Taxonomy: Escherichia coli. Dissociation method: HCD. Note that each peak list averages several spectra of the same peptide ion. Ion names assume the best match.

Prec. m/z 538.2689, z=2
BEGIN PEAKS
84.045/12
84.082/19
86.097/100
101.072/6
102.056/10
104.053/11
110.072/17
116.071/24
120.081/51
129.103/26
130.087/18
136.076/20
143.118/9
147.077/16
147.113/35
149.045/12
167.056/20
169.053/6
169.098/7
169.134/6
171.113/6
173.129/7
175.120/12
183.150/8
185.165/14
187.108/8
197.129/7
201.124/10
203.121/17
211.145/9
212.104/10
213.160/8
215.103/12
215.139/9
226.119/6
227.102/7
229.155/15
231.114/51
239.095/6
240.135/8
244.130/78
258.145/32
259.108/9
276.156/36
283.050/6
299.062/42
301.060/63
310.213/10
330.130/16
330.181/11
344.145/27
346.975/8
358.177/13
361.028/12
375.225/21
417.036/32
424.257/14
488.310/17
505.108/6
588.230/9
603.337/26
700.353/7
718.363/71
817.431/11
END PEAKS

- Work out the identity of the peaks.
  m/z 147.11: y1 +K
m/z 276.16: y2 +E
m/z 375.23: y3 +V
m/z 488.31: y4 +L
m/z 603.34: y5 +D
m/z 718.36: y6 +D
m/z 817.43: y7 +V
m/z 259.11: b2 +Q[Gln->pyro-Glu]F
m/z 358.18: b3 +V
m/z 588.23: b5 +DD
m/z 129.10: y1-H2O
m/z 130.09: y1-NH3
m/z 258.15: y2-H2O
m/z 700.35: y6-H2O
m/z 84.05: a1
m/z 231.11: a2
m/z 330.18: a3
m/z 185.17: internal LV-CO
m/z 187.11: internal VD-CO
m/z 213.16: internal LV
m/z 215.10: internal VD
m/z 330.13: internal VDD
m/z 344.15: internal DDL
m/z 84.08: imm K-NH3
m/z 86.10: imm L/I
m/z 102.06: imm E
m/z 120.08: imm F

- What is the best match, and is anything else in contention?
  Q[Gln->pyro-Glu]FVDDLVEK
Match probability: 0.99

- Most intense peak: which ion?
  It is imm L/I at m/z 86.097: the immonium ion of leucine or isoleucine.

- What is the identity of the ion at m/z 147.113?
  The signal at m/z 147.113 is annotated y1: the last residue (K), charge 1+.

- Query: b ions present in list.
  b2, b3 and b5.

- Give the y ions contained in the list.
  y1, y2, y3, y4, y5, y6 and y7.